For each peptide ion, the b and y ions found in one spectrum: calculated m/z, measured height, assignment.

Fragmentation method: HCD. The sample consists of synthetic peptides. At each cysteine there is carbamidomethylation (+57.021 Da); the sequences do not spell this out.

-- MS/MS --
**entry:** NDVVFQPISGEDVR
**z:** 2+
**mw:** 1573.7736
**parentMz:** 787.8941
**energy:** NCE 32
#M/Z INTENSITY ion
175.119 8 y1
230.077 42 b2
274.187 15 y2
329.146 87 b3
389.214 3 y3
428.214 21 b4
436.727 3 y8 2+
518.257 1 y4
575.278 8 y5
575.282 8 b5
662.310 11 y6
703.341 2 b6
775.394 4 y7
872.447 100 y8
1000.506 17 y9
1000.510 17 b9
1147.574 47 y10
1246.643 22 y11
1345.711 1 y12

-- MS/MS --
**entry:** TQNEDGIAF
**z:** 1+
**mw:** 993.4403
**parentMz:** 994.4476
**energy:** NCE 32
#M/Z INTENSITY ion
230.114 100 b2
344.156 50 b3
473.199 34 b4
588.226 20 b5
645.247 29 b6
758.332 29 b7

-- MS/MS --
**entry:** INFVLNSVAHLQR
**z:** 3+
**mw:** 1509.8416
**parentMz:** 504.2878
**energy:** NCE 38
#M/Z INTENSITY ion
175.119 25 y1
228.134 75 b2
277.164 12 y4 2+
303.178 18 y2
312.682 11 y5 2+
362.217 3 y6 2+
375.203 11 b3
405.733 13 y7 2+
416.262 31 y3
462.754 18 y8 2+
474.271 2 b4
519.296 16 y9 2+
553.320 50 y4
568.830 3 y10 2+
624.358 100 y5
642.365 1 y11 2+
723.426 34 y6
810.458 58 y7
924.501 73 y8
1037.585 53 y9
1136.653 11 y10
1397.765 1 y12

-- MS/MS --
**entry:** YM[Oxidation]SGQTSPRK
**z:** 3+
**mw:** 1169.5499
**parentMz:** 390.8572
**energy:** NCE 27
#M/Z INTENSITY ion
147.113 9 y1
311.106 12 b2
387.217 12 y7 2+
400.267 71 y3
430.733 100 y8 2+
487.299 37 y4
504.251 54 y9 2+
588.346 65 y5
773.426 8 y7
860.458 11 y8